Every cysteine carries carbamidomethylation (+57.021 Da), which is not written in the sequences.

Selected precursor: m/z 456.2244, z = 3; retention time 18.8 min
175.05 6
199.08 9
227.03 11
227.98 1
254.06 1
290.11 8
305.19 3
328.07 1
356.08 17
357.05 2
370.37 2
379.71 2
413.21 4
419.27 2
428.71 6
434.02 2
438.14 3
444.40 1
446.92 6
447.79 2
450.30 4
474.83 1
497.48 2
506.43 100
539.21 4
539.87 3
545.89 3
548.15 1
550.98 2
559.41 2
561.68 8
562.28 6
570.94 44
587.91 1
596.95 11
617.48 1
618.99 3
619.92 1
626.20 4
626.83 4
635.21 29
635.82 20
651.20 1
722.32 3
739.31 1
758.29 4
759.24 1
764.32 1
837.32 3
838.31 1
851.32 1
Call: PEEPRPLEEDR
Assignment confidence: very strong, 99%
Other candidates: none
Formula: C57H91N17O22
Monoisotopic mass: 1365.6525 Da
Mass error: -0.8 ppm
Explained intensity: 73%
Bonds covered: 7 of 10
Order taken from the database: P4-R5, P6-E8
Interpreted peaks:
- y1, 175.05
- a2, 199.08
- b2, 227.03
- y2, 290.11
- b5++, 305.19
- b3, 356.08
- b3 isotope, 357.05
- y3, 419.27
- y8++, 506.43
- b9++, 539.21
- y9-H2O++, 561.68
- y9++, 570.94
- b10++, 596.95
- y10-H2O++, 626.20
- y10++, 635.21
- y6, 758.29
- y6 isotope, 759.24

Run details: The sample: run type: standard; material: synthetic tryptic peptide pool. Spectra were recorded on Orbitrap Fusion ETD using CID fragmentation. Fragment m/z values are accurate only to about 0.5. Material: synthetic peptides.